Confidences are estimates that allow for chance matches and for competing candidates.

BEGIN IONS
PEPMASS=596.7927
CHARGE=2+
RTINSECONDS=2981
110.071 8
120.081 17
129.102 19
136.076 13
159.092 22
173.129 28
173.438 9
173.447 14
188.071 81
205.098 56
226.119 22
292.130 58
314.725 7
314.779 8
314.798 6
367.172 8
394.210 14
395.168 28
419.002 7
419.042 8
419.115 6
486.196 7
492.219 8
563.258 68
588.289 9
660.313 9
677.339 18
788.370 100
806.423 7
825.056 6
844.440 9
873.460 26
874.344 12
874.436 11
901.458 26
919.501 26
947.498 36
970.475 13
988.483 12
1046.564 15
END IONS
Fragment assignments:
110.07 → imm(H)
159.09 → imm(W)
205.10 → y1
226.12 → internal PQ
292.13 → y2
367.17 → a4
394.21 → internal PAPQ
395.17 → b4
492.22 → b5
563.26 → b6
660.31 → b7
788.37 → b8
873.46 → a9
901.46 → b9
970.48 → b10-H2O
988.48 → b10
Proposed sequence: AEGHPAPQISW
Est. probability: 99%
Mods: none
Chemical formula: C54H77N15O16
Monoisotopic mass: 1191.5673 Da
Matched intensity: 56%
Bonds covered: 7 of 10
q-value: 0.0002
Source protein: Leucine-rich repeats and immunoglobulin-like domains protein 2 (LRIG2, O94898)
Residues: 625-635
Protein's organism: Homo sapiens
Neutral mass: 1191.571 Da

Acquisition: The sample material stems from Homo sapiens. Take into account that no protease digestion was applied to these peptides. Data were collected on Orbitrap Fusion.